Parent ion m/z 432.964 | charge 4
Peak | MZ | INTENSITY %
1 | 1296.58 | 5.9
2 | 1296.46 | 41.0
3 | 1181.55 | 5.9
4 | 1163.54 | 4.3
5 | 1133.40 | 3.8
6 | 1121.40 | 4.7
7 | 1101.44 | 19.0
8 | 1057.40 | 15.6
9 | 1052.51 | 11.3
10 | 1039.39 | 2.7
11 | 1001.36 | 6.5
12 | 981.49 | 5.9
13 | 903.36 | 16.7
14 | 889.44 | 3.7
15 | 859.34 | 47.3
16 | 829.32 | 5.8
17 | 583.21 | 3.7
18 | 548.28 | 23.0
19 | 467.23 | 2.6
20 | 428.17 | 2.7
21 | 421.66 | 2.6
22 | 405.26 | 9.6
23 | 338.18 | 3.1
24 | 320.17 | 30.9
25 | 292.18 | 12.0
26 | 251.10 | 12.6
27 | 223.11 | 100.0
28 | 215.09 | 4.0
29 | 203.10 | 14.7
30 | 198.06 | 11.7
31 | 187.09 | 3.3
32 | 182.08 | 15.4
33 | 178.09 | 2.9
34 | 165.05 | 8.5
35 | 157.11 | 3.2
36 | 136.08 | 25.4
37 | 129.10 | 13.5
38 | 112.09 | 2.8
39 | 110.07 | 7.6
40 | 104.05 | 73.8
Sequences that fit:
  RYLDEADRDKERY [very strong, 99%]
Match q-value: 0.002; From protein: High mobility group protein 20A (HMG20A, Q9NP66); Residues the ladder does not order: R1-Y2, D7-K10
Marked peaks: 320.17 -> b2+ | 136.08 -> imm. Y | 548.28 -> b4+ | 182.08 -> y1+ | 292.18 -> a2+ | 1052.51 -> y8+ | 405.26 -> a3+ | 1296.58 -> y10+ | 1181.55 -> y9+ | 981.49 -> y7+ | 1163.54 -> y9-H2O+ | 338.18 -> y2+ | 112.09 -> imm. R-NH3 | 467.23 -> y3+

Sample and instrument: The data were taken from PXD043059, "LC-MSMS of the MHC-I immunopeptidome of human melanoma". The sample derives from Homo sapiens. The study maps the MHC class I immunopeptidome of human melanoma to identify tumor antigens for immunotherapy. HLA class I-bound peptides were immunopurified and sequenced by LC-MS/MS, and the peptides were identified against sample-specific databases built from RNA-sequencing. The deposited runs come from several melanoma samples (cell lines or tumor tissues), each injected once or twice, with no treatment groups. Keep in mind that nobody digested this sample with a protease before measuring it. Spectra from orbitrap.